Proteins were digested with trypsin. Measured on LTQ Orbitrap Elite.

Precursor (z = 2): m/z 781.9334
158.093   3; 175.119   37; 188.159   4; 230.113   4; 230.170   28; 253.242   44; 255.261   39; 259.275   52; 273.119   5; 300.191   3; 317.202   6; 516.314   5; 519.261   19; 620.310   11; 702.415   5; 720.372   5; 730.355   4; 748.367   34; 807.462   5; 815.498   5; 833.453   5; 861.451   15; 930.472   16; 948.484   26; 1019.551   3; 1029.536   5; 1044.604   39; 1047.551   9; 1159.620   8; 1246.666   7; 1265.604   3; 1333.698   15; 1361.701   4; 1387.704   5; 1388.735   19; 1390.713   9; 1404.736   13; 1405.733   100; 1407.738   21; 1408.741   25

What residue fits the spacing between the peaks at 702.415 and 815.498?
Observed 113.083, residue mass 113.084, matched to leucine or isoleucine (L/I).

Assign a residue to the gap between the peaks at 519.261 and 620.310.
The observed gap, 101.049, agrees with the residue mass of threonine (T), 101.048.

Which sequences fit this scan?
[TMT6plex]-SSDTQLSVLLDR (very strong, 99%)

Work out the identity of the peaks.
[(158.093, "y1-NH3"), (175.119, "y1"), (230.113, "internal-TQ"), (230.170, "intact tag"), (273.119, "y2-NH3"), (300.191, "internal-LSV"), (317.202, "b1"), (516.314, "y4"), (519.261, "b3"), (620.310, "b4"), (702.415, "y6"), (720.372, "a5"), (730.355, "b5-H2O"), (748.367, "b5"), (815.498, "y7"), (833.453, "a6"), (861.451, "b6"), (930.472, "b7-H2O"), (948.484, "b7"), (1019.551, "a8"), (1029.536, "b8-H2O"), (1044.604, "y9"), (1047.551, "b8"), (1246.666, "y11"), (1388.735, "b11")]